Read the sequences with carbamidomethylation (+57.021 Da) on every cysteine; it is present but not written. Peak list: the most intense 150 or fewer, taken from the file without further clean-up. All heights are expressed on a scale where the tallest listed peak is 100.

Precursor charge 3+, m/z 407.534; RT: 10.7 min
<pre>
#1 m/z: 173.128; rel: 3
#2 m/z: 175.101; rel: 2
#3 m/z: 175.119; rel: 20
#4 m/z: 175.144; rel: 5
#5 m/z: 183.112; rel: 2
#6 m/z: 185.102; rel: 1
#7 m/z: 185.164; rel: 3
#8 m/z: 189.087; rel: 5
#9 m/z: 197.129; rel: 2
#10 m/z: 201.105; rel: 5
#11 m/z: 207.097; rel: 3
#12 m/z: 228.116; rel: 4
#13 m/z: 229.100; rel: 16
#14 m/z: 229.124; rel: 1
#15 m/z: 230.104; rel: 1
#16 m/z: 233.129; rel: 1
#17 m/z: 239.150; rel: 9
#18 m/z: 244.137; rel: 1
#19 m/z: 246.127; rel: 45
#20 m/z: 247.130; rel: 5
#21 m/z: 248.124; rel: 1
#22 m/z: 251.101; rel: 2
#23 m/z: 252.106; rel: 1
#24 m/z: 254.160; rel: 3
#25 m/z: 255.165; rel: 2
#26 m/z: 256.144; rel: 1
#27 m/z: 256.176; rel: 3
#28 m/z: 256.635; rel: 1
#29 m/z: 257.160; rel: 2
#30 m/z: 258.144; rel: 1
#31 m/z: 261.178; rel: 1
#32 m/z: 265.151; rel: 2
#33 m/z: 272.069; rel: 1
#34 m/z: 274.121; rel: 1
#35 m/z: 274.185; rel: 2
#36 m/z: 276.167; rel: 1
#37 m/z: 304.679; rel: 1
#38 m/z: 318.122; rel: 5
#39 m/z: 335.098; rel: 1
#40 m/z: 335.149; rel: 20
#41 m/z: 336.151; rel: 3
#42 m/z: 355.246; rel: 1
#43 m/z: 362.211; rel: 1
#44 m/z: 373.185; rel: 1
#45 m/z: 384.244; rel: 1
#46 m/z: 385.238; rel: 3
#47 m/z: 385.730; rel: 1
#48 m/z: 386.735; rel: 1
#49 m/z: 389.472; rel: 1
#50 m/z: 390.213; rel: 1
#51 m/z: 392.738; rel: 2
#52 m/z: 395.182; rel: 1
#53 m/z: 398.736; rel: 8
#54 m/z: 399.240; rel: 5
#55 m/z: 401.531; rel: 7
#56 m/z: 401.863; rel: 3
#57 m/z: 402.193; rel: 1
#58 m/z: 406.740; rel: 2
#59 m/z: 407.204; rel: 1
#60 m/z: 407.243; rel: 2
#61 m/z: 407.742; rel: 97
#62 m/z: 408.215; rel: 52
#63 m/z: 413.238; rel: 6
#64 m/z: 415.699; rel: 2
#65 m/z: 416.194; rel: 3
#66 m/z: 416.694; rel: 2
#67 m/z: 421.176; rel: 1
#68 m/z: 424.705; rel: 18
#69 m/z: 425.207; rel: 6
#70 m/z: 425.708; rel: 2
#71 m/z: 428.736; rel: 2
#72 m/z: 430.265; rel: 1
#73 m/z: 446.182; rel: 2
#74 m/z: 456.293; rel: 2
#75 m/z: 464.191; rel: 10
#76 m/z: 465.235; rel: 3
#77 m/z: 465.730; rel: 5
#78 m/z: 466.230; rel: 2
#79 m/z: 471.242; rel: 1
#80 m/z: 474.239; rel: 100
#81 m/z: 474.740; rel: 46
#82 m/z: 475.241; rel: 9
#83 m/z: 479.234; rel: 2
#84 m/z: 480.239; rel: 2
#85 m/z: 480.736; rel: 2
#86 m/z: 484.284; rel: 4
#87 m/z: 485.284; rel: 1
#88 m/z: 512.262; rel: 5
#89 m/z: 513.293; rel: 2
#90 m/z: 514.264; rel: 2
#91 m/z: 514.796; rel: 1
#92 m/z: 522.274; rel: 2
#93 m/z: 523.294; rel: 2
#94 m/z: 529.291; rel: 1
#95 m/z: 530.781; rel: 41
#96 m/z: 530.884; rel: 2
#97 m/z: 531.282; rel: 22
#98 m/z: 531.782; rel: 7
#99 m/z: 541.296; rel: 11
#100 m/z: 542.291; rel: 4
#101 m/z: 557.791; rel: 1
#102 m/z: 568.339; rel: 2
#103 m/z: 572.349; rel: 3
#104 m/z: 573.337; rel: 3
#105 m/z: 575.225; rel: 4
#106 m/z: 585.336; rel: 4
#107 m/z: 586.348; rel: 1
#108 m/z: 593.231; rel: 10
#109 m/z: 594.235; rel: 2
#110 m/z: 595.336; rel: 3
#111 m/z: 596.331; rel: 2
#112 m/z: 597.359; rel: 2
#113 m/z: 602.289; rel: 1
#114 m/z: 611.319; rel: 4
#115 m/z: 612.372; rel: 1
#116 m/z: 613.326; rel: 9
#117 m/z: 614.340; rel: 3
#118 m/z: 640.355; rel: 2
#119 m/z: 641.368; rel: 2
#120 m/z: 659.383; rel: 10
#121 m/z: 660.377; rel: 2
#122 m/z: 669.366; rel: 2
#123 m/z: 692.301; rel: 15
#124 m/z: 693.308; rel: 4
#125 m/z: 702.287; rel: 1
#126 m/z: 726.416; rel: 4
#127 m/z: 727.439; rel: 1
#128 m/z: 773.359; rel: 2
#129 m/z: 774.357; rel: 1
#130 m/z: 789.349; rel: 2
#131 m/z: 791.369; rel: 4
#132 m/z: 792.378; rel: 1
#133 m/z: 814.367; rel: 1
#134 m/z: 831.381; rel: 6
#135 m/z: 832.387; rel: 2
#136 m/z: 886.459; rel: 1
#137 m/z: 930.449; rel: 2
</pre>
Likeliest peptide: CIVRVEECR, probability 99%
Molecular formula: C48H85N17O16S2; Theoretical neutral mass: 1219.5802 Da; Neutral mass: 1219.580 Da; Stretches of unproven order: none
Identified fragments:
474.239,y7++
474.740,y7++ M+1
246.127,a2
530.781,y8++
531.282,y8++ M+1
335.149,y2
175.119,y1
424.705,y6++
692.301,y5
464.191,y3
593.231,y4
475.241,y7++ M+2
401.531,precursor-H2O+++
531.782,y8++ M+2
425.207,y6++ M+1
831.381,y6-NH3
465.730,y7-NH3++
318.122,y2-NH3
512.262,b4-NH3
247.130,a2 M+1
484.284,internal-VRVE
693.308,y5 M+1
575.225,y4-H2O
256.176,internal-VR
416.194,y6-NH3++
336.151,y2 M+1
465.235,y7-H2O++
401.863,precursor-H2O+++ M+1
514.264,internal-RVEE
930.449,y7-NH3
416.694,y6-NH3++ M+1
466.230,y7-NH3++ M+1
594.235,y4 M+1
446.182,y3-H2O
832.387,y6-NH3 M+1
522.274,y8-NH3++
415.699,y6-H2O++
265.151,b4++
425.708,y6++ M+2
485.284,internal-VRVE M+1
529.291,b4
355.246,internal-VRV
274.121,b2
256.635,b4-NH3++
256.144,b4-H2O++

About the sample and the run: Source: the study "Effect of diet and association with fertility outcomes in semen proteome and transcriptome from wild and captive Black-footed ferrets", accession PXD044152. Sample source (organism): Mustela nigripes. Conditions of this sample: material: semen (pooled by diet group); method: C18 nanoLC 60 min, Orbitrap Exploris 480, data-dependent acquisition. Proteins were digested with trypsin.